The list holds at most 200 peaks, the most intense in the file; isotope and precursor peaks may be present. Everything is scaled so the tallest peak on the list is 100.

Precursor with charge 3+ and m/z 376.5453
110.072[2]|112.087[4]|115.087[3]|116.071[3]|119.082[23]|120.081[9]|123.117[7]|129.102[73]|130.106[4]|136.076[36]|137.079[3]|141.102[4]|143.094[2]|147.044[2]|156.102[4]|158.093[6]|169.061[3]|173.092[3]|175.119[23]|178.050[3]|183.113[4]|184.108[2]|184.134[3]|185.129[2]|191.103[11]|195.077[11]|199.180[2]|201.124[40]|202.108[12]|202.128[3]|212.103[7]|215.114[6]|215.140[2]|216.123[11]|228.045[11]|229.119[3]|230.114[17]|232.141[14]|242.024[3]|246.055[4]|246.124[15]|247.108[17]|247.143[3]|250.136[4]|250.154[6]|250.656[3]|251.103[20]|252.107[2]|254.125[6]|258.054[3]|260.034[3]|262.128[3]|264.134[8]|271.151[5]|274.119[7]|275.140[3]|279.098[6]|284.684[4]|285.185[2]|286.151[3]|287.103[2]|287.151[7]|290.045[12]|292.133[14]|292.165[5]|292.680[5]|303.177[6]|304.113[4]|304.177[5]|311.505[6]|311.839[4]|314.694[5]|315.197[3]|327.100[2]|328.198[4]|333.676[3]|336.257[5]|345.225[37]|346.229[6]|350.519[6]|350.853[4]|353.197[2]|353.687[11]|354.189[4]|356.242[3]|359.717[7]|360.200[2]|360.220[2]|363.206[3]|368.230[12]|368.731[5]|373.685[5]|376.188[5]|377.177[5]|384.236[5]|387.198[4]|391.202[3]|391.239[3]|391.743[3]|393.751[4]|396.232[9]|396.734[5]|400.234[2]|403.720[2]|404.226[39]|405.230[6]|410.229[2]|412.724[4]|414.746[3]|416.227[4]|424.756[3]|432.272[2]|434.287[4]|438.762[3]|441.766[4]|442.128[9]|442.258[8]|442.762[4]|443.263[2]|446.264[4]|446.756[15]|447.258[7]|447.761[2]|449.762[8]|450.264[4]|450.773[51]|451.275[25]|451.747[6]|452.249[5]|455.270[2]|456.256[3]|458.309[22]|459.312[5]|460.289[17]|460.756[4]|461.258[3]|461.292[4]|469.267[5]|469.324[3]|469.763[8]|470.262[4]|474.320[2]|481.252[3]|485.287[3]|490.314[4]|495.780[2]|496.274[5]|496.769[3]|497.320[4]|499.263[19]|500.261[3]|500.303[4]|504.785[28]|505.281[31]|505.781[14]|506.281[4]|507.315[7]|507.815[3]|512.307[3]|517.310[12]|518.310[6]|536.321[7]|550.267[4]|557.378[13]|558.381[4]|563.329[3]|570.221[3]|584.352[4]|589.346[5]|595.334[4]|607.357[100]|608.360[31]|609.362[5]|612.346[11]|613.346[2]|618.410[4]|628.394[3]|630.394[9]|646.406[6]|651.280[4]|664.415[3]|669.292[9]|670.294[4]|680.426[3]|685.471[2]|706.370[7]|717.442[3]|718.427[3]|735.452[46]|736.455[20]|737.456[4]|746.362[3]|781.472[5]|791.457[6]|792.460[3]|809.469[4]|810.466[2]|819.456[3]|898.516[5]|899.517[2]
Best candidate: TQYKFRLTA (99%)
PTMs: none
Formula: C52H82N14O14
Share of listed intensity explained: 30%
Bond coverage: 6 of 8
Protein: Fibronectin type III domain-containing protein 3B (FNDC3B, Q53EP0)
Taxon: Homo sapiens
Measured neutral mass: 1126.614 Da
Order taken from the database: T1-Q2, T8-A9
Interpreted peaks: 607.36 -> y5, 735.45 -> y6, 136.08 -> imm Y, 608.36 -> y5+i, 505.28 -> y8-NH3²⁺, 504.79 -> y8-H2O²⁺, 736.46 -> y6+i, 460.29 -> y4, 230.11 -> b2, 505.78 -> y8-NH3²⁺+i, 368.23 -> y6²⁺, 191.10 -> y2, 120.08 -> imm F, 449.76 -> y7²⁺, 212.10 -> b2-H2O, 359.72 -> y6-NH3²⁺, 518.31 -> internal FRLT, 589.35 -> y5-H2O, 898.52 -> y7, 469.27 -> b7²⁺, 609.36 -> y5+2i, 368.73 -> y6²⁺+i, 450.26 -> y7²⁺+i, 506.28 -> y8-NH3²⁺+2i, 595.33 -> internal YKFR, 460.76 -> b7-NH3²⁺, 461.29 -> y4+i, 737.46 -> y6+2i, 412.72 -> b6²⁺, 112.09 -> imm R-NH3, 718.43 -> y6-NH3, 173.09 -> y2-H2O, 717.44 -> y6-H2O, 461.26 -> b7-NH3²⁺+i, 137.08 -> imm Y+i, 899.52 -> y7+i, 360.22 -> y6-NH3²⁺+i, 403.72 -> b6-H2O²⁺, 432.27 -> internal KFR

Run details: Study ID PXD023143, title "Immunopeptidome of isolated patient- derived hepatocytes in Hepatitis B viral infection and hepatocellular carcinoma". The sample comes from Homo sapiens. Recorded for this sample: extract: HLA-I bound peptides (immunoprecipitation). The samples were not digested with a protease. Peptides were fragmented with HCD and the spectra were recorded on Orbitrap Fusion Lumos.